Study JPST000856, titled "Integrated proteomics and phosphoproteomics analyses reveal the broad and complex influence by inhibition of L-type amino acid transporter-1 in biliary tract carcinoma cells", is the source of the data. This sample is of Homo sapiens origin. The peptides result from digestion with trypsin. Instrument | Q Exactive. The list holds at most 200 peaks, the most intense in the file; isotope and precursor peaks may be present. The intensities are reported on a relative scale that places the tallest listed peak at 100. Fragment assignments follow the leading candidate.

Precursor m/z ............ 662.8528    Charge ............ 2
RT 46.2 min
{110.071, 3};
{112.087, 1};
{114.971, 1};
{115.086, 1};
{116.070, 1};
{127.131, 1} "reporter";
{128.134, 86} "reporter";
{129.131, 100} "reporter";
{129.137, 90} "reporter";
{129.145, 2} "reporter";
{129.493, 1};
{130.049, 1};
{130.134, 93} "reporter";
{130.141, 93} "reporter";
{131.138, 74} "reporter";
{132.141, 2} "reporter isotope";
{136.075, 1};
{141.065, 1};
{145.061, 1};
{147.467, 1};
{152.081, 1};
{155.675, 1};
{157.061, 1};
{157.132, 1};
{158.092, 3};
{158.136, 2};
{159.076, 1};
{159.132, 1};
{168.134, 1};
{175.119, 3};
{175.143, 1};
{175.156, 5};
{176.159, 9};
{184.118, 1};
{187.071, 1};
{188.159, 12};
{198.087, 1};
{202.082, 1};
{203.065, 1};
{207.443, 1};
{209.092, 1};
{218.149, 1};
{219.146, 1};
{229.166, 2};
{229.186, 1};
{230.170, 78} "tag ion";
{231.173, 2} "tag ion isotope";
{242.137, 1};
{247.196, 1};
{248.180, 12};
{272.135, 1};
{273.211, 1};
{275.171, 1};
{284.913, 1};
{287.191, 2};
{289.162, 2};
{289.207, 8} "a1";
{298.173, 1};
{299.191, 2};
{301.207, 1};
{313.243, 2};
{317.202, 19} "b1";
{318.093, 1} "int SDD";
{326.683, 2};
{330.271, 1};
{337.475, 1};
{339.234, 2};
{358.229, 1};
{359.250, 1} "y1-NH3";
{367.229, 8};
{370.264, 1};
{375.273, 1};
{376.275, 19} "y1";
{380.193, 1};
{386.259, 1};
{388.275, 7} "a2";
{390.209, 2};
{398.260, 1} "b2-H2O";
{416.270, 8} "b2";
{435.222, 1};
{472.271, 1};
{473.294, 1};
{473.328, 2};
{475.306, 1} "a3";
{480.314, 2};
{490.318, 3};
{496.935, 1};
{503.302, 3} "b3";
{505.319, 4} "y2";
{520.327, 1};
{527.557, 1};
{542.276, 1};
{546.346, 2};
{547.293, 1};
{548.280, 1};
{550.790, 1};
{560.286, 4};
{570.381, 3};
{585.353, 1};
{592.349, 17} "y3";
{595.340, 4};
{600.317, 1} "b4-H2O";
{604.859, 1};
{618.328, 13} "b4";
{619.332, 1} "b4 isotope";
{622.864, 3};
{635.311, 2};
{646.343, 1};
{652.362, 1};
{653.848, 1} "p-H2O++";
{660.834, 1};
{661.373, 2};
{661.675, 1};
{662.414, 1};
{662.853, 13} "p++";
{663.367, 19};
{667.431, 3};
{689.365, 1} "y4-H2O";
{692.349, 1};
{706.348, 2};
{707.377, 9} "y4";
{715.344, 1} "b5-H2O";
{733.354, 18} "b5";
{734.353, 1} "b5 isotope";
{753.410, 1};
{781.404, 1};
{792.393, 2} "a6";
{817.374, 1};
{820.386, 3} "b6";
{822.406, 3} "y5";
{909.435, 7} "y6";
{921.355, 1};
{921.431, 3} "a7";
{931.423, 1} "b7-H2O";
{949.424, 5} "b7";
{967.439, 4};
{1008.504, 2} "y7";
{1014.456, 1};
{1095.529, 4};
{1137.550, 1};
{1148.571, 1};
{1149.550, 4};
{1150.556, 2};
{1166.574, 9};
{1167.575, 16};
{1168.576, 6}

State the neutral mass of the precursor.
Multiplying (m/z − 1.00728) by 2 gives a neutral mass of 1323.691 Da.

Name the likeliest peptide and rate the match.
(+229.16)-SVSDDSEK(+229.16) (99%)

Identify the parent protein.
Cullin-3 (CUL3, Q13618), residues 445 to 452.

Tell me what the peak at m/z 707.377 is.
m/z 707.377 represents y4, namely the last 4 residues (DSEK), charge 1+.

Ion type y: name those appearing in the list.
y1, y2, y3, y4, y5, y6 and y7.

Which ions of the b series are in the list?
b1, b2, b3, b4, b5, b6 and b7.